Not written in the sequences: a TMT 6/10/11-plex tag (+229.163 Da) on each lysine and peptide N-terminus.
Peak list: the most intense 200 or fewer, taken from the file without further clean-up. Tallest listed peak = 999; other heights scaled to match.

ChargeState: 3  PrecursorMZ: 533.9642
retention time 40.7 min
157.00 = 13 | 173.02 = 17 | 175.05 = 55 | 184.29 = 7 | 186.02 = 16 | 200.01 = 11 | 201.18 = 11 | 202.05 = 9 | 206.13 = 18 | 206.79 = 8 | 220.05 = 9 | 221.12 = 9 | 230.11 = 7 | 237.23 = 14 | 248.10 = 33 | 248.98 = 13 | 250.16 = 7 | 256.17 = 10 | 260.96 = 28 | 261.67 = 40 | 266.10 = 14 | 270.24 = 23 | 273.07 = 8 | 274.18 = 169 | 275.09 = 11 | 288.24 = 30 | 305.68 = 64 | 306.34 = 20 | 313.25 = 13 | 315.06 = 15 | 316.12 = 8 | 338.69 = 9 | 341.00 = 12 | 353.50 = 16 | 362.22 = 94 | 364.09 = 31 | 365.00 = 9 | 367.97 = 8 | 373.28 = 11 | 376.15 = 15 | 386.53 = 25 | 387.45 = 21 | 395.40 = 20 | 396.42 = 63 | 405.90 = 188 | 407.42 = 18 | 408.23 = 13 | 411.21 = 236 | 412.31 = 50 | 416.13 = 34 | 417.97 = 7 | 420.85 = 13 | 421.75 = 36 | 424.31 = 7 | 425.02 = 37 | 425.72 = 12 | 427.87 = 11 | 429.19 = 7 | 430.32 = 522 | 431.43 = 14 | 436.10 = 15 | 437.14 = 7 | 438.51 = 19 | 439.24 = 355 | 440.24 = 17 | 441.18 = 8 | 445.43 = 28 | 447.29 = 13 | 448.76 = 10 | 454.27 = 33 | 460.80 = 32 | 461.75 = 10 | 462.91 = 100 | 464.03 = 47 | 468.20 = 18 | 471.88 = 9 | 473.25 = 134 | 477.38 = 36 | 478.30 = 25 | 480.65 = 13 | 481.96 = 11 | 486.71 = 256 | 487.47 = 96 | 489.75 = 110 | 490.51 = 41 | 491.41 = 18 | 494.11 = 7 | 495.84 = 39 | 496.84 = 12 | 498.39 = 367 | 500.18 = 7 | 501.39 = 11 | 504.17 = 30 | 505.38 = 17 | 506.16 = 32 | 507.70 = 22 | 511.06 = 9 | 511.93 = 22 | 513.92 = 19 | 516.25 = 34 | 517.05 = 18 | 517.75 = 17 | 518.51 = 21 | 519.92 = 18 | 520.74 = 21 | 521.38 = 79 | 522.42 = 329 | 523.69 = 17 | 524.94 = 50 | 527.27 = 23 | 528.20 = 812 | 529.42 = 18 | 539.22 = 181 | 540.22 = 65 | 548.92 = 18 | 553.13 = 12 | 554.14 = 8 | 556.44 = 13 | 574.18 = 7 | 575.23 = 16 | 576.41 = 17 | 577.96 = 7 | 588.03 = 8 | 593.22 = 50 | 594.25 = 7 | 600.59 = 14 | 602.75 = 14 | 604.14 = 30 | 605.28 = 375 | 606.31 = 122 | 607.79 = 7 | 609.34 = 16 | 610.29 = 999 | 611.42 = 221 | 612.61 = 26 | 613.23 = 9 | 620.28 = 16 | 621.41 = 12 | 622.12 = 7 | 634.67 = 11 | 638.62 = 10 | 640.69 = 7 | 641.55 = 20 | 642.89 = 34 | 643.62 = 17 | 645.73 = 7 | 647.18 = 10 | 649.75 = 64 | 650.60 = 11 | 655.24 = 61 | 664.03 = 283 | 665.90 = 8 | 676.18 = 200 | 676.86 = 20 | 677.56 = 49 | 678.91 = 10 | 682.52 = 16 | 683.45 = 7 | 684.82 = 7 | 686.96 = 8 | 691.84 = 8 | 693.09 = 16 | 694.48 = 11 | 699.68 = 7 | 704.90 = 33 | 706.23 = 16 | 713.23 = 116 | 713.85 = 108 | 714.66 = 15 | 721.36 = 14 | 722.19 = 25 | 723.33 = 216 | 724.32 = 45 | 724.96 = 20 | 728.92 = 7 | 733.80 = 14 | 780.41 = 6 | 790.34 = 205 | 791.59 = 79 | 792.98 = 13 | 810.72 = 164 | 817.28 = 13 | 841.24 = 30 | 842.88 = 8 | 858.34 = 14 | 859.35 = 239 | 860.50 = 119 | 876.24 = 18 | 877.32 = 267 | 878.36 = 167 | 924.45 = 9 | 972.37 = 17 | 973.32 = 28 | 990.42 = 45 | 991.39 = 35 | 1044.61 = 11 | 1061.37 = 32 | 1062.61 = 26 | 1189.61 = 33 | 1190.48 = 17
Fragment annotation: y1 175.05 | y2 274.18 | y3 411.21 | y4 539.22 | y5 610.29 | y6 723.33 | y6 2+ 362.22 | y7 2+ 405.90 | y8 2+ 462.91 | y9 2+ 498.39 | b3 605.28 | b4 676.18 | b5 790.34 | b6 877.32 | b6 2+ 439.24 | b7 990.42 | b7 2+ 495.84 | b9 1189.61 | b10 2+ 664.03 | b11 2+ 713.23 | y5-NH3 593.22 | b2-NH3 473.25 | b6-H2O 859.35 | b6-H2O 2+ 430.32 | b7-H2O 2+ 486.71 | b8-H2O 2+ 522.42 | y9-NH3 2+ or y9-H2O 2+ 489.75 | prec-H2O 3+ 528.20 | y3 isotope 412.31 | y4 isotope 540.22 | y5-NH3 isotope 594.25 | b3 isotope 606.31 | y5 isotope 611.42 | y6 isotope 724.32 | b6-H2O isotope 860.50 | b6 isotope 878.36 | b7 isotope 991.39 | b9 isotope 1190.48
Best match: FLDANSLAQHVR
Assignment confidence: almost certain, 99%
Other contenders: none found
Mods: only the fixed ones | Precursor mass error: -1.5 ppm | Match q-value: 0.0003

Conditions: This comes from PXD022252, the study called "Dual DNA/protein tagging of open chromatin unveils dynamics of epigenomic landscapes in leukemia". This one is from Homo sapiens. Sample details: material: nuclear lysate; extract: streptavidin enrichment of biotin-tagged chromatin proteins. Cleaved with trypsin. Instrument = LTQ Orbitrap; fragmentation = CID. Fragment tolerance: 0.5 m/z.